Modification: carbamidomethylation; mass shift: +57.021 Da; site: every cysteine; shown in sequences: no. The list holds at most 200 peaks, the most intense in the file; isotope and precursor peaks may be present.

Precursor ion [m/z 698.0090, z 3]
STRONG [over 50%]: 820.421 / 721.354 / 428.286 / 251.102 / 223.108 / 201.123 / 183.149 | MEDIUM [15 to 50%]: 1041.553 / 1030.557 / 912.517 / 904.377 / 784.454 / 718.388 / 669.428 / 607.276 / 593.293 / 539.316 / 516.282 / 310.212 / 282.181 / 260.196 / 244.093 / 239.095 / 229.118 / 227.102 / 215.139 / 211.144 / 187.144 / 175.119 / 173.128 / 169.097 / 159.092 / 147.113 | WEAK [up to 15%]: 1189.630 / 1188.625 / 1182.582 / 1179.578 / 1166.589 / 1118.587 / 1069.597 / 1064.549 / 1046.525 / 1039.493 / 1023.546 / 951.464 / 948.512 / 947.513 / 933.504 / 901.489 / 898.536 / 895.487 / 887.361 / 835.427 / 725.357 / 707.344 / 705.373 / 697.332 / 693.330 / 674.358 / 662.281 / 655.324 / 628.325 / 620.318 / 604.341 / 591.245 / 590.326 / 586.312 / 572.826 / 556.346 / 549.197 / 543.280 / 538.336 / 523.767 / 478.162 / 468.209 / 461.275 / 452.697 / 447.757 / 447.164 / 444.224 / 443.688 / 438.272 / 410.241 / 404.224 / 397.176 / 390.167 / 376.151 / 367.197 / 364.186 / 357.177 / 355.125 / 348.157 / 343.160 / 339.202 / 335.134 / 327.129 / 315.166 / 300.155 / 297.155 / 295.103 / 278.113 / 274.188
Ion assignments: 147.11: y1+; 260.20: y2+; 428.29: y4+; 556.35: y5+; 669.43: y6+; 784.45: y7+; 912.52: y8+; 1041.55: y9+; 1188.63: y10+; 229.12: b2+; 591.25: b5+; 662.28: b6+; 904.38: b8+; 539.32: y5-NH3+; 895.49: y8-NH3+; 447.76: y8-H2O++; 1023.55: y9-H2O+; 887.36: b8-NH3+; 201.12: a2+; 282.18: int PAL; 297.16: int QPA; 339.20: int IQP; 357.18: int QDI; 410.24: int IQPA; 447.16: int M[Oxidation]NAN; 478.16: int DTM[Oxidation]N; 1189.63: y10+ isotope
Candidate peptides:
- IDTM[Oxidation]NANQFEQDIQPALK: high
Elemental formula: C89H142N24O32S; Bonds covered: 12 of 17; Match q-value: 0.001; Measured neutral mass: 2091.005 Da; Order taken from the database: I1-D2, T3-N5, N7-Q8, P15-A16

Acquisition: Digest: trypsin. The instrument in this experiment was Q Exactive HF.